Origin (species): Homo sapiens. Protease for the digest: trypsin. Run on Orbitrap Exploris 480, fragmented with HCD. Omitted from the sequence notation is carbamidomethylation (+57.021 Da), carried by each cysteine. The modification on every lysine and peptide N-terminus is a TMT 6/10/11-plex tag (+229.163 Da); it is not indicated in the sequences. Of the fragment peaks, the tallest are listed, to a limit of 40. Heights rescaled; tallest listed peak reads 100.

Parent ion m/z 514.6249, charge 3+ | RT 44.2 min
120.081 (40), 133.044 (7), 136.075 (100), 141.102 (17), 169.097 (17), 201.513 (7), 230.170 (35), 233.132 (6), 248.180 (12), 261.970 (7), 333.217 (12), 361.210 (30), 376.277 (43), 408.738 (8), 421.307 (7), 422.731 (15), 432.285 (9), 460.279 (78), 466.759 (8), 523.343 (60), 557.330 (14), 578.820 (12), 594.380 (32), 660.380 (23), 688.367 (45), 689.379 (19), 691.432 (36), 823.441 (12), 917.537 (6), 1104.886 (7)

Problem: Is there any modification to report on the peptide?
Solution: No, nothing to report.

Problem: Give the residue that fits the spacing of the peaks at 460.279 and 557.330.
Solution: Between the peaks lies a gap of 97.051, matching proline (P), for which the residue mass is 97.053.

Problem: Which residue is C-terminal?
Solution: K = lysine.

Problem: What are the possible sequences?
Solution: {"MVPMYPAFK": "99%"}

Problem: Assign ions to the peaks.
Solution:
mz,ion
120.08,Imm-F
136.08,Imm-Y
141.10,int. PA-CO
169.10,int. PA
230.17,whole tag
333.22,a(1)+
361.21,b(1)+
376.28,y(1)+
432.29,a(2)+
460.28,b(2)+
523.34,y(2)+
557.33,b(3)+
594.38,y(3)+
660.38,a(4)+
688.37,b(4)+
691.43,y(4)+